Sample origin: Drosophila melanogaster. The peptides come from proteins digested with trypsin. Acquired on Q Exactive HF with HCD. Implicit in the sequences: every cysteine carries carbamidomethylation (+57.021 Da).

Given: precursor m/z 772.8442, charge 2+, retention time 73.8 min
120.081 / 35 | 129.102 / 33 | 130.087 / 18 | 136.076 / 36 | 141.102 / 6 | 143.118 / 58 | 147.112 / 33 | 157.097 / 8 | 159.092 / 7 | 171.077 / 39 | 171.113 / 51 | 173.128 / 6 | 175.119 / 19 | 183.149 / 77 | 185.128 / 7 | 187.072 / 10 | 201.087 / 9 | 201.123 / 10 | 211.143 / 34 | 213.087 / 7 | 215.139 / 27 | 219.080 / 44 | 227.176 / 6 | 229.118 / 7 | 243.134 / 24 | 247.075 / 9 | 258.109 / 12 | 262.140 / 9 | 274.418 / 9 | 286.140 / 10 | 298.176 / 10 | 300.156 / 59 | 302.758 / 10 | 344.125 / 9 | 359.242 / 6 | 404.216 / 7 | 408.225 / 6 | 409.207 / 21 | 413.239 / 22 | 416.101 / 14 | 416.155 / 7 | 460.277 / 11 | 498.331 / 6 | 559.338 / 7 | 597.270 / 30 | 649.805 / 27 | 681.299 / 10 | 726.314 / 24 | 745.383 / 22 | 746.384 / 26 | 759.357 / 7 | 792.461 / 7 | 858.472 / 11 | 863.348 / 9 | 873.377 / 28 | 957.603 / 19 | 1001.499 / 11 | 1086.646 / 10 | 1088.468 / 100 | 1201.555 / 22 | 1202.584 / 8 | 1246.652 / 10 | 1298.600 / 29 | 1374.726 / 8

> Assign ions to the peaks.
m/z 120.081: imm. F
m/z 129.102: y1-H2O
m/z 130.087: y1-NH3
m/z 147.112: y1
m/z 219.080: a2
m/z 247.075: b2
m/z 262.140: y2
m/z 298.176: internal PLS
m/z 344.125: b3
m/z 409.207: y3
m/z 597.270: y5
m/z 649.805: y11 2+
m/z 726.314: y6
m/z 873.377: y7
m/z 1088.468: y9
m/z 1201.555: y10
m/z 1298.600: y11

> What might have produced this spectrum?
DMPLSQFEGMFDK (0.99)

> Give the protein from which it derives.
Bifunctional purine biosynthesis protein ATIC (BEST:GH11240, Q9VC18), residues 500 to 512; it is shared, with other genes numbering 1.